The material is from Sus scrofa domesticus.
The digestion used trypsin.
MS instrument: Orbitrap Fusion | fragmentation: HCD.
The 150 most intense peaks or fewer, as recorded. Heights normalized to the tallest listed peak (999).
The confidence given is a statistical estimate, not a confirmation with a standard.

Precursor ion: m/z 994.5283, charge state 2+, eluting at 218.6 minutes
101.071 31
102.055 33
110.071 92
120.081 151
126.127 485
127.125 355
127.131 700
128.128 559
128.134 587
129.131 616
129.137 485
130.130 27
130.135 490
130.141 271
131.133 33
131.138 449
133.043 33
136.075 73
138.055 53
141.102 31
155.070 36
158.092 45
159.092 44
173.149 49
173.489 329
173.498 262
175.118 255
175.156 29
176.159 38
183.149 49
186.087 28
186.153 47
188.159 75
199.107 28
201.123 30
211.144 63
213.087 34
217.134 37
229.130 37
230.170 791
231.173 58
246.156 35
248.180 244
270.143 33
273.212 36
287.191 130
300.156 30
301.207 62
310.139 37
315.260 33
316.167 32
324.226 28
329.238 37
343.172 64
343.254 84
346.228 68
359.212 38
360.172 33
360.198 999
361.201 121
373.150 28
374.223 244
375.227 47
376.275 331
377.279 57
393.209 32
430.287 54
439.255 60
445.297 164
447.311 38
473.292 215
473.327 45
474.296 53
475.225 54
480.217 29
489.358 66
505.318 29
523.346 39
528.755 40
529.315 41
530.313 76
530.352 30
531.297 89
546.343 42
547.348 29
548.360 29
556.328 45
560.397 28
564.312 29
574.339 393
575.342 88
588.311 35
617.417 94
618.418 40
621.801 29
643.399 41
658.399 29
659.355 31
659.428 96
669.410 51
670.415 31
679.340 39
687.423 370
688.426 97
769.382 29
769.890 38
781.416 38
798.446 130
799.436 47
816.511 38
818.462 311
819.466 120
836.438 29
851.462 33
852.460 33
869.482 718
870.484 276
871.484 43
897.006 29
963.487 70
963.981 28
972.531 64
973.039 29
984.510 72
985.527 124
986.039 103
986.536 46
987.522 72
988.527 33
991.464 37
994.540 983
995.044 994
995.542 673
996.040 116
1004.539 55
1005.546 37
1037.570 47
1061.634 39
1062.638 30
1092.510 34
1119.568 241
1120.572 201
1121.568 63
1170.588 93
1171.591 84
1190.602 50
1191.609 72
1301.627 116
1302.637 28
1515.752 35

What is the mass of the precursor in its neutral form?
1987.042 Da, obtained as 2 × (m/z − 1.00728).

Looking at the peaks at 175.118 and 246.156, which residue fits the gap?
Delta = 71.038; match: alanine (A) (residue mass 71.037).

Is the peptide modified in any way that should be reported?
Yes. Reportable: a TMT 6/10/11-plex tag on the N-terminus.

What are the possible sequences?
#1 (+229.16)-GSVTLMWDAPLLDGGAR | near certain, 99%

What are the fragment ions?
126.13 (reporter ion), 127.13 (reporter ion), 127.13 (reporter ion), 128.13 (reporter ion), 128.13 (reporter ion), 129.13 (reporter ion), 129.14 (reporter ion), 130.13 (reporter ion), 130.14 (reporter ion), 130.14 (reporter ion), 131.13 (reporter ion), 131.14 (reporter ion), 158.09 (y1-17), 159.09 (immonium W), 175.12 (y1), 183.15 (internal-PL-28), 186.09 (internal-GGA), 201.12 (internal-VT), 211.14 (internal-PL), 229.13 (y2-17), 230.17 (cleaved tag), 231.17 (cleaved tag 13C), 246.16 (y2), 287.19 (b1), 324.23 (internal-PLL), 343.17 (y4-17), 346.23 (a2), 360.20 (y4), 361.20 (y4 13C), 373.15 (internal-WDA), 374.22 (b2), 375.23 (b2 13C), 439.26 (internal-PLLD), 445.30 (a3), 473.29 (b3), 474.30 (b3 13C), 475.23 (y5), 546.34 (a4), 547.35 (a4 13C), 556.33 (b4-18), 574.34 (b4), 575.34 (b4 13C), 588.31 (y6), 659.43 (a5), 669.41 (b5-18), 670.42 (b5-18 13C), 687.42 (b5), 688.43 (b5 13C), 781.42 (y8-17), 798.45 (y8), 818.46 (b6), 819.47 (b6 13C), 852.46 (y9-17), 869.48 (y9), 870.48 (y9 13C), 871.48 (y9 13C2), 984.51 (y10), 985.53 (prec-18^2), 1004.54 (b7), 1005.55 (b7 13C), 1119.57 (b8), 1120.57 (b8 13C), 1121.57 (b8 13C2), 1170.59 (y11), 1171.59 (y11 13C), 1190.60 (b9), 1191.61 (b9 13C), 1301.63 (y12), 1302.64 (y12 13C), 1515.75 (y14)

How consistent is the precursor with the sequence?
The calculated m/z equals 994.5273; accordingly, the error equals +1.0 ppm.